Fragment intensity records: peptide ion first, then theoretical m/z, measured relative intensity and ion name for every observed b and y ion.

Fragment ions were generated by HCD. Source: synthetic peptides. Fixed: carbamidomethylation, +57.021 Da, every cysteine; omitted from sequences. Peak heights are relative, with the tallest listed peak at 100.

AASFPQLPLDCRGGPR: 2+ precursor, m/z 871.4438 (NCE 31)
{143.081, 11}(b2) {175.119, 20}(y1) {230.114, 33}(b3) {272.172, 7}(y2) {386.215, 14}(y4) {474.235, 4}(b5) {514.259, 18}(y9 2+) {570.801, 8}(y10 2+) {602.293, 6}(b6) {683.356, 100}(y12 2+)
{702.346, 96}(y6) {715.377, 14}(b7) {756.891, 24}(y13 2+) {800.407, 16}(y14 2+) {812.430, 6}(b8) {835.925, 6}(y15 2+) {1027.510, 28}(y9) {1040.541, 10}(b10) {1365.706, 11}(y12)

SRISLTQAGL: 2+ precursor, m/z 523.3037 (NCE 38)
{132.102, 92}(y1) {189.123, 99}(y2) {244.140, 15}(b2) {260.160, 15}(y3) {329.698, 9}(b6 2+) {357.224, 9}(b3) {429.246, 5}(b8 2+) {444.257, 26}(b4) {557.341, 57}(b5) {658.388, 55}(b6)
{786.447, 100}(b7) {857.484, 29}(b8) {914.505, 45}(b9)

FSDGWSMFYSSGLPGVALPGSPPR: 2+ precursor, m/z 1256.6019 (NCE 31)
{175.119, 3}(y1) {235.108, 2}(b2) {272.172, 2}(y2) {350.135, 2}(b3) {369.224, 26}(y3) {407.156, 3}(b4) {456.257, 3}(y4) {513.278, 3}(y5) {593.235, 4}(b5) {610.331, 86}(y6)
{680.267, 5}(b6) {723.415, 18}(y7) {794.452, 24}(y8) {811.308, 5}(b7) {893.520, 3}(y9) {950.542, 4}(y10) {958.376, 4}(b8) {1047.595, 100}(y11) {1121.440, 3}(b9) {1160.679, 6}(y12)
{1217.700, 16}(y13) {1304.732, 15}(y14) {1391.764, 24}(y15) {1465.609, 1}(b13) {1554.828, 17}(y16) {1701.896, 9}(y17) {1832.936, 3}(y18) {1919.968, 3}(y19)

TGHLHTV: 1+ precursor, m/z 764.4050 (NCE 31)
{296.135, 100}(b3) {356.193, 83}(y3) {409.219, 62}(b4) {469.277, 17}(y4) {546.278, 63}(b5) {606.336, 16}(y5) {647.326, 35}(b6)

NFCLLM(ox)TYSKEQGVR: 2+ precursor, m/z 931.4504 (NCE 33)
{175.119, 21}(y1) {262.119, 30}(b2) {331.209, 11}(y3) {422.149, 100}(b3) {459.267, 23}(y4) {535.233, 21}(b4) {588.310, 19}(y5) {716.405, 21}(y6) {800.895, 9}(y13 2+) {803.437, 55}(y7)
{966.500, 51}(y8) {1067.548, 62}(y9) {1214.583, 28}(y10) {1327.667, 9}(y11)